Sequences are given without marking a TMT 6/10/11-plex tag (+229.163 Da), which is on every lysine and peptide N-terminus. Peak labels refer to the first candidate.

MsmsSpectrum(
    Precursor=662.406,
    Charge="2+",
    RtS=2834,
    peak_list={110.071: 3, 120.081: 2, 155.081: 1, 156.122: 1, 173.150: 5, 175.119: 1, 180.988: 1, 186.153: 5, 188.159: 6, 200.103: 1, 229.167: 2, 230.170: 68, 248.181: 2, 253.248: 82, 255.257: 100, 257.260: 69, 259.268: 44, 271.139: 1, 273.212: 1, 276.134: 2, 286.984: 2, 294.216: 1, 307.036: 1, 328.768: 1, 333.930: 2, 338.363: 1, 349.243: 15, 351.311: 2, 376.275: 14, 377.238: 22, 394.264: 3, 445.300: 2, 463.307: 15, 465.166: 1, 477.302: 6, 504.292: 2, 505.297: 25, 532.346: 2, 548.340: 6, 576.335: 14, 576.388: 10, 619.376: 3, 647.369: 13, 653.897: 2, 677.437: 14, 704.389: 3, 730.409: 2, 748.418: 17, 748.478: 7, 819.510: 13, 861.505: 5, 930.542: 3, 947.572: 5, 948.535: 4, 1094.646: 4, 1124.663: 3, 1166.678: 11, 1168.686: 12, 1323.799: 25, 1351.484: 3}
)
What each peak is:
m/z 230.17: cleaved tag
m/z 505.30: b2
m/z 1323.80: prec
m/z 377.24: b1
m/z 748.42: b5
m/z 463.31: y2
m/z 349.24: a1
m/z 677.44: y4
m/z 576.34: b3
m/z 376.28: y1
m/z 647.37: b4
m/z 819.51: y6
m/z 576.39: y3
m/z 748.48: y5
m/z 548.34: a3
m/z 477.30: a2
m/z 947.57: y7
m/z 861.51: b6
m/z 948.54: b7
m/z 619.38: a4
m/z 730.41: b5-H2O
m/z 120.08: immonium F
m/z 653.90: prec-NH3++
m/z 445.30: y2-H2O
m/z 271.14: internal-QAA
Best candidate: FQAATLSK 0.99
Theoretical neutral mass: 1322.7964 Da
Bonds covered: 7 of 7
Taxon: Pisum sativum
Neutral mass: 1322.797 Da
Termini: one end was not made by the enzyme
Order not shown by the fragments: none

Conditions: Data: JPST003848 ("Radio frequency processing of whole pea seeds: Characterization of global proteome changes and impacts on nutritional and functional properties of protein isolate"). Organism(s): Lathyrus oleraceus subsp. oleraceus. Sample conditions: material: seed protein isolate. Protease used: trypsin. Spectra from Q Exactive.